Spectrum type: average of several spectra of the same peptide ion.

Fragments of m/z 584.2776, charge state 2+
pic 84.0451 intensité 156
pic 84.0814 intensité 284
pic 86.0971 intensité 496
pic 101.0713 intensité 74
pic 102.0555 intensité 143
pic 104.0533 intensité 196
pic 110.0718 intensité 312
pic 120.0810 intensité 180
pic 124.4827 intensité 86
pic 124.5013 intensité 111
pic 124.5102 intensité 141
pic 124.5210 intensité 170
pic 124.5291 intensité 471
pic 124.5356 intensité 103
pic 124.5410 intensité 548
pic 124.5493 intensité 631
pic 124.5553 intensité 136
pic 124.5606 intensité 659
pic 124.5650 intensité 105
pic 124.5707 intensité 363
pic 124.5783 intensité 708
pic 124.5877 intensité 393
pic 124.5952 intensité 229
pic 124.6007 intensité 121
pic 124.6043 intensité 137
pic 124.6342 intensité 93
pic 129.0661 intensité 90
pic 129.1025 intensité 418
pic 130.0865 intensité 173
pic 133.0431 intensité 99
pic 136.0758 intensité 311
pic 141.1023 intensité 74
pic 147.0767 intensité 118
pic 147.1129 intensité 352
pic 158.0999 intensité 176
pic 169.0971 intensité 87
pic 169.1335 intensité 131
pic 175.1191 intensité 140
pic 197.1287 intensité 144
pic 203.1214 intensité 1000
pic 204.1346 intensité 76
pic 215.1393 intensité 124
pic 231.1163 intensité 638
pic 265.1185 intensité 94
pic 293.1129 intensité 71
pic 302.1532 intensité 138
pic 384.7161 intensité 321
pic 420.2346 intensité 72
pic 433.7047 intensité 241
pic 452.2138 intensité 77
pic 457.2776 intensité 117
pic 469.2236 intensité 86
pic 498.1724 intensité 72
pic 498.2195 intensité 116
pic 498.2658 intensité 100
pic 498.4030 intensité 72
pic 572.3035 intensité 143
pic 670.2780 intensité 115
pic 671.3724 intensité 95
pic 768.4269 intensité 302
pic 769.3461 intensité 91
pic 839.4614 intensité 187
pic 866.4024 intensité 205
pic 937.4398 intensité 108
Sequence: MVAPVDGT[Phospho]IGK, firm
Modified residues: phosphorylation on T8
Elemental formula: C47H83N12O18PS
Calculated monoisotopic mass: 1166.5407 Da
Bond coverage: 6 of 10
Taxon: Escherichia coli
Order taken from the database: M1-V2, D6-I9
Assignments:
a2 203.1214
b2 231.1163
imm. L/I 86.0971
y1-18 129.1025
y1 147.1129
y8-98(2+) 384.7161
y8-98 768.4269
imm. K-17 84.0814
y8(2+) 433.7047
y8 866.4024
imm. M 104.0533
y9-98 839.4614
y1-17 130.0865
y6-98 572.3035
b3 302.1532
y5-98 457.2776
y6 670.2780
y9 937.4398
y7-98 671.3724
y7 769.3461
y9(2+) 469.2236
y2 204.1346
y9-98(2+) 420.2346

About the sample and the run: The biological source of the sample is Escherichia coli. Peptides were fragmented with HCD.